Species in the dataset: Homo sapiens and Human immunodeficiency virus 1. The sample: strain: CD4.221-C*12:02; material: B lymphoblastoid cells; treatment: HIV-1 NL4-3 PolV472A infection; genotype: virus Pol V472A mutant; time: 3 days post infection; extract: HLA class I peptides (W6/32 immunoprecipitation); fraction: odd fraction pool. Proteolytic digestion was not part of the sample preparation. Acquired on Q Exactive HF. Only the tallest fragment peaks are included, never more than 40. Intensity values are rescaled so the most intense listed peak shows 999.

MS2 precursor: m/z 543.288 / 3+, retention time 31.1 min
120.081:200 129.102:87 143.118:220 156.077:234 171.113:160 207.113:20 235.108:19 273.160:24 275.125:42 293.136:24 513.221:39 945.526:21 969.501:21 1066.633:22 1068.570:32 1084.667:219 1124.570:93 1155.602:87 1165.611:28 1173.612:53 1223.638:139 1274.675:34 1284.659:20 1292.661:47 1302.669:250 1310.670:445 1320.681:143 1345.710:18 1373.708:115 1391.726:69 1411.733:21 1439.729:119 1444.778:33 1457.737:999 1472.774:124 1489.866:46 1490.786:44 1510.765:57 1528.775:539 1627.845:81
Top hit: VAFSVARAGQKGYHH (secure, 99%)
Modifications: none | Share of listed intensity explained: 73% | Backbone bonds with an ion: 8 of 14 | Protein: Large ribosomal subunit protein uL3 (RPL3, P39023) | Residues: 262-276 | Species: Homo sapiens
Labelled peaks: 156.077 = y1, 293.136 = y2, 513.221 = y4, 1124.570 = y10, 1223.638 = y11, 1310.670 = y12, 1457.737 = y13, 1528.775 = y14, 171.113 = b2, 1472.774 = b14, 275.125 = y2-H2O, 1292.661 = y12-H2O, 1439.729 = y13-H2O, 1510.765 = y14-H2O, 143.118 = a2, 1444.778 = a14, 1627.845 = p, 207.113 = FS-CO internal, 235.108 = FS internal, 120.081 = Imm-F